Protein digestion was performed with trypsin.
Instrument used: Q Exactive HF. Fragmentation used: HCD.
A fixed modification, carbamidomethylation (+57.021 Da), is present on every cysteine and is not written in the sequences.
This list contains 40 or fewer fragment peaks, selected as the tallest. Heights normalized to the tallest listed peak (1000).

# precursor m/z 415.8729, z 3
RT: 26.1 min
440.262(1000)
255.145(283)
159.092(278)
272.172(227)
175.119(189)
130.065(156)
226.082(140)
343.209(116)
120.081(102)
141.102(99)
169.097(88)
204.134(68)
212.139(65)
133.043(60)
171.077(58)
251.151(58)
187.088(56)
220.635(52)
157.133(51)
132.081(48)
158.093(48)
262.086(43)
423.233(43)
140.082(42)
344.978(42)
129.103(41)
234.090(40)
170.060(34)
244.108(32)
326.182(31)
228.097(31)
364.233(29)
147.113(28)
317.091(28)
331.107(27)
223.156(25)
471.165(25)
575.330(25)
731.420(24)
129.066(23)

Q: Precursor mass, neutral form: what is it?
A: By the relation M = (m/z − 1.00728) × 3, M is 1244.597 Da.

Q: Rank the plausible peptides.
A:
  CTSTGWIPAPR (99%)

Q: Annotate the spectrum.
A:
440.262  y4
255.145  y2-NH3
159.092  immonium W
272.172  y2
175.119  y1
343.209  y3
141.102  internal-PA-CO
169.097  internal-PA
133.043  a1
220.635  y4²⁺
158.093  y1-NH3
262.086  b2
423.233  y4-NH3
234.090  a2
244.108  internal-GW
326.182  y3-NH3
331.107  b3-H2O

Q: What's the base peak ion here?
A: m/z 440.262: y4, the last 4 residues (PAPR), charge 1+.

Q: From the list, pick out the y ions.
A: y1, y2, y3 and y4.